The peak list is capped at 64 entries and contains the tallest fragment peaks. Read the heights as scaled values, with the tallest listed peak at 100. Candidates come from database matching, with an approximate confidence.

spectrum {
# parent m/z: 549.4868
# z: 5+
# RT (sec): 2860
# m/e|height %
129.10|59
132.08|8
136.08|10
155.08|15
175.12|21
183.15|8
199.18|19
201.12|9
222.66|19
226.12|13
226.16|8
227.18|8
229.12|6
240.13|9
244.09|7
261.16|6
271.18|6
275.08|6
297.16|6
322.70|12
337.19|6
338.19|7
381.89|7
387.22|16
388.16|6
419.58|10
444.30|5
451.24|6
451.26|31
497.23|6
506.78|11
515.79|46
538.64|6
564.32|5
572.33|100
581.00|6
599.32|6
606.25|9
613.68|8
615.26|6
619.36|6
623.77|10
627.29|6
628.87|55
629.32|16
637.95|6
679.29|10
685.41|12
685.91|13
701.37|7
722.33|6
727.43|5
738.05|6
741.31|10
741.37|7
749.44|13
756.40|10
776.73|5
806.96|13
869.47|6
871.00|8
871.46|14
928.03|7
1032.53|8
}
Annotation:
175.12: y(1)
199.18: internal-IL-28
201.12: internal-VE-28
222.66: y(3)^2
227.18: internal-IL
229.12: internal-VE
244.09: internal-EN
271.18: b(2)
322.70: y(5)^2
381.89: y(9)^3
387.22: y(6)^2
419.58: y(10)^3
444.30: y(3)
451.26: y(7)^2
497.23: b(4)-17
506.78: y(8)-18^2
515.79: y(8)^2
572.33: y(9)^2
581.00: y(14)^3
615.26: b(10)-17^2
623.77: b(10)^2
628.87: y(10)^2
679.29: b(11)-17^2
685.41: y(11)^2
685.91: y(11)^2 iso1
741.31: b(6)-17
749.44: y(12)^2
756.40: y(6)-17
806.96: y(13)^2
871.00: y(14)^2
928.03: y(15)^2
Sequence: (+43.01)-KVENEDMNKDQILLEKEAELRR
Certainty: 0.99
Not ruled out: none in contention
Mods: carbamylation on the N-terminus | Calculated monoisotopic mass: 2742.3970 Da | Error: +0.2 ppm | Share of listed intensity explained: 63% | Backbone bonds with an ion: 14 of 21 | Order not shown by the fragments: K1-V2, E3-M7, A18-E19, L20-R21

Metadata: The sample was prepared from Homo sapiens. Recorded for this sample: clinical group: histologically normal; time: fetal; material: ovary; extract: basic reversed-phase peptide fractionation; method: basic reversed-phase fractionation, LTQ Orbitrap Elite; fraction: 19. The digest was prepared with trypsin. Fragmentation was carried out by HCD.